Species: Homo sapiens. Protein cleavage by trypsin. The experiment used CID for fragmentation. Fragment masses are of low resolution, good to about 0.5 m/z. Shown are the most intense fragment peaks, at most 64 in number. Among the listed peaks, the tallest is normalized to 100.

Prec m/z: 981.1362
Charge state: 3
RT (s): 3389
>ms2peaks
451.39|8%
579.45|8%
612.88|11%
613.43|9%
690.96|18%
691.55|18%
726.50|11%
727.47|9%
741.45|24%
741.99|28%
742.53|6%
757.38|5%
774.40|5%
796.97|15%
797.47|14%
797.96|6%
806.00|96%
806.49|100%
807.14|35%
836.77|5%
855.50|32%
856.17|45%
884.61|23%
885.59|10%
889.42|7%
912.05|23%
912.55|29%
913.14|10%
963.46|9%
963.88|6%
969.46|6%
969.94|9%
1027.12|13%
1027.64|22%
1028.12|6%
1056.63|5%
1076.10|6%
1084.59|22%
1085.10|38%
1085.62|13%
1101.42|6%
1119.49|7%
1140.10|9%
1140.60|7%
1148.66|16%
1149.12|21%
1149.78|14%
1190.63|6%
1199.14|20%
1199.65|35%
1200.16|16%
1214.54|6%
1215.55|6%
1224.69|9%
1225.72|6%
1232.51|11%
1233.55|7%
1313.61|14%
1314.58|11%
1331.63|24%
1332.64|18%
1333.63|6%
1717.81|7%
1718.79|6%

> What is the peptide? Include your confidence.
DGEDQTQDTELVETRPAGDGTFQK[TMTpro] - firm, 99%

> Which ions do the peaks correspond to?
y1+ 451.39, y2+ 579.45, y9++ 612.88, y10++ 690.96, y3+ 726.50, y11++ 741.45, b7-NH3+ 757.38, b7+ 774.40, y12-H2O++ 796.97, y12++ 806.00, y13++ 855.50, y5+ 884.61, y5+ iso1 885.59, b8+ 889.42, y14++ 912.05, y16++ 1027.12, y7+ 1056.63, y17++ 1084.59, b10-H2O+ 1101.42, b10+ 1119.49, y18++ 1148.66, y19++ 1199.14, b11-H2O+ 1214.54, y9+ 1224.69, y9+ iso1 1225.72, b11+ 1232.51, b11+ iso1 1233.55, b12-H2O+ 1313.61, b12-H2O+ iso1 1314.58, b12+ 1331.63, b12+ iso1 1332.64, b15+ 1717.81, b15+ iso1 1718.79

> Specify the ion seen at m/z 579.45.
m/z 579.45 is due to y2+, that is, the last 2 residues (QK), charge 1+.

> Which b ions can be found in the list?
b7, b8, b10, b11, b12 and b15.

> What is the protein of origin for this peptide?
HLA class I histocompatibility antigen, A alpha chain (HLA-A, P04439), residues 244 to 267 (other genes whose proteins hold it: 2).

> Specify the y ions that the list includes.
y1, y2, y3, y5, y7, y9, y10, y11, y12, y13, y14, y16, y17, y18 and y19.